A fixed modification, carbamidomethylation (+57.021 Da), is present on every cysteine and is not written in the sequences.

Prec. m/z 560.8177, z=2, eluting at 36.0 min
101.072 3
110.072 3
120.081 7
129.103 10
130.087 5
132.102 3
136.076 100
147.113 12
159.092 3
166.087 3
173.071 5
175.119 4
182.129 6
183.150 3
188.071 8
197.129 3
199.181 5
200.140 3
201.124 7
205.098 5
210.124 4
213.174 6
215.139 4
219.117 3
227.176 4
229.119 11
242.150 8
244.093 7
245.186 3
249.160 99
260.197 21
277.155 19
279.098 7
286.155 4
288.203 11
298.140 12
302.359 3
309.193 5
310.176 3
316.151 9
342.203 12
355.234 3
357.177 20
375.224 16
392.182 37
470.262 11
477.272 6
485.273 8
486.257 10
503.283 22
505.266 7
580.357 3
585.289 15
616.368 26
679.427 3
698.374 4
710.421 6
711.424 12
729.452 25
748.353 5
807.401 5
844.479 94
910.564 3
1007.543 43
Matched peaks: 147.113 y1, 260.197 y2, 375.224 y3, 503.283 y4, 616.368 y5, 729.452 y6, 844.479 y7, 1007.543 y8, 277.155 b2, 392.182 b3, 505.266 b4, 129.103 y1-H2O, 130.087 y1-NH3, 485.273 y4-H2O, 486.257 y4-NH3, 249.160 a2, 477.272 a4, 199.181 LI-CO internal, 201.124 DL-CO internal, 227.176 LI internal, 229.119 DL internal, 242.150 IQ internal, 244.093 QD internal, 279.098 YD internal, 342.203 DLI internal, 355.234 LIQ internal, 357.177 IQD internal, 470.262 DLIQ internal, 101.072 imm. Q, 136.076 imm. Y
Candidate: IYDLIQDIK - 99%
Chemical formula: C52H85N11O16
Calculated monoisotopic mass: 1119.6176 Da
Intensity explained: 79%
Precursor neutral mass: 1119.621 Da
Order not shown by the fragments: none

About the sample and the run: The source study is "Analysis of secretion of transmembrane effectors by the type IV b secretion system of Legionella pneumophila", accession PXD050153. Sample source (organism): Legionella pneumophila. Peptides were produced with trypsin as the protease. Acquired on Q Exactive with HCD.